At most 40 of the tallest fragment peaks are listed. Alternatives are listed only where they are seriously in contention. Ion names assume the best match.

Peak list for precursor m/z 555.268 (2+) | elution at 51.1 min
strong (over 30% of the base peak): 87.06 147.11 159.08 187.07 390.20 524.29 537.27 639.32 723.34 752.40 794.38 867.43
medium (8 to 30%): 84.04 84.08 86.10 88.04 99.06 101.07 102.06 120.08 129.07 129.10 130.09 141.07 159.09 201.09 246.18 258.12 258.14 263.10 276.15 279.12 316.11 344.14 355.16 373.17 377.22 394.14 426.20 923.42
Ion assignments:
m/z 147.11: y1 +K
m/z 246.18: y2 +V
m/z 377.22: y3 +M
m/z 524.29: y4 +F
m/z 639.32: y5 +D
m/z 752.40: y6 +L
m/z 867.43: y7 +D
m/z 129.07: b2 +AG
m/z 129.10: y1-H2O
m/z 130.09: y1-NH3
m/z 101.07: a2
m/z 344.14: int. DLD
m/z 394.14: int. DFM
m/z 84.08: imm(K-NH3)
m/z 86.10: imm(L/I)
m/z 87.06: imm(N)
m/z 88.04: imm(D)
m/z 120.08: imm(F)
Proposed peptide: AGNDLDFMVK [confident]
Modified residues: none; Molecular formula: C48H76N12O16S; Theoretical neutral mass: 1108.5223 Da; Share of listed intensity explained: 45%; Bond coverage: 8 of 9; Order not fixed by the main ion series: A1-G2

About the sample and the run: This sample is of Schistosoma mansoni origin. Sample details: material: esophageal fragment of adult worm; time: adult, 45 days after mouse infection. Proteins were cut into peptides with trypsin. Acquisition instrument: Q Exactive HF.